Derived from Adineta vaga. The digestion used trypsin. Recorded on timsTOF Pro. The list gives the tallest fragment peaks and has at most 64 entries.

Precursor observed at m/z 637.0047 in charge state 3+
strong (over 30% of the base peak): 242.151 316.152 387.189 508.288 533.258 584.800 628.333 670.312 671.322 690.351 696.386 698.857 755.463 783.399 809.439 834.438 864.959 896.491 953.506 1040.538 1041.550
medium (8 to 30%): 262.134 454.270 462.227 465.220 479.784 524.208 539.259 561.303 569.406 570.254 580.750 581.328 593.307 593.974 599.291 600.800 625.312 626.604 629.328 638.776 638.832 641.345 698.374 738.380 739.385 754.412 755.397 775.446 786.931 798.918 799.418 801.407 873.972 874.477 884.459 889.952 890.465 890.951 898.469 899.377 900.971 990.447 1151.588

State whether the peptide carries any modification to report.
No, there is none to report.

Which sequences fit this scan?
LQASLDLQSGILHAAEDK 0.99

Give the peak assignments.
242.15 = b2, 316.15 = internal-SLD, 387.19 = internal-ASLD, 462.23 = y4, 533.26 = y5, 584.80 = y11++, 628.33 = b6, 641.35 = y12++, 670.31 = y6, 690.35 = y13-NH3++, 698.86 = y13++, 755.40 = y14++, 783.40 = y7, 798.92 = y15++, 799.42 = y15++ M+1, 834.44 = y16++, 889.95 = y17-NH3++, 896.49 = y8, 898.47 = y17++, 953.51 = y9, 1040.54 = y10, 1151.59 = y11-NH3

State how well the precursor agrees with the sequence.
That is an error of -1.6 ppm, since the calculated m/z is 637.0057.

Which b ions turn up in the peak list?
b2 and b6.

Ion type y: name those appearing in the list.
y4, y5, y6, y7, y8, y9, y10, y11, y12, y13, y14, y15, y16 and y17.

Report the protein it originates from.
PCI domain-containing protein (EDS130_LOCUS7189, A0A814HGZ4, Adineta ricciae), residues 216 to 233; number of other genes with the same peptide: 4.